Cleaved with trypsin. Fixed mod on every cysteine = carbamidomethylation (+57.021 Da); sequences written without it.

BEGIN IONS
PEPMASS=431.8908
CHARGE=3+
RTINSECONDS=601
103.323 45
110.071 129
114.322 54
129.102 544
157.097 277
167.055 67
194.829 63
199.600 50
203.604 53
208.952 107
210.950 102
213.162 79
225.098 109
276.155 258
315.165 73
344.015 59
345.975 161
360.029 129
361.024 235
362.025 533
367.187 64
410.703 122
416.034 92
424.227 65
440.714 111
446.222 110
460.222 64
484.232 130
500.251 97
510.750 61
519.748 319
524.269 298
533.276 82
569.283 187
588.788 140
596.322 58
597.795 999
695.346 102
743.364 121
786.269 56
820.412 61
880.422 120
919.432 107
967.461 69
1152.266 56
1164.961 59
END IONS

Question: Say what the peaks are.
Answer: 276.155 y_2 | 500.251 y_4 | 743.364 y_6 | 880.422 y_7 | 440.714 y_7^2 | 967.461 y_8 | 484.232 y_8^2 | 519.748 y_9^2 | 569.283 y_10^2 | 597.795 y_11^2 | 157.097 b_2 | 510.750 y_9-18^2 | 588.788 y_11-18^2 | 533.276 b_6-18 | 129.102 a_2 | 225.098 internal-SH | 315.165 internal-GVAS | 424.227 internal-ASHK | 110.071 imm(H)

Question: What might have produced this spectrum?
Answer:
- VGVASHKDSHKE | 0.99

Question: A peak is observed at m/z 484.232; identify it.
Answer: The ion y_8^2 gives the peak at m/z 484.232; it corresponds to the last 8 residues (SHKDSHKE), charge 2+.

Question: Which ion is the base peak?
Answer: The ion at m/z 597.795 is y_11^2, corresponding to the last 11 residues (GVASHKDSHKE), charge 2+.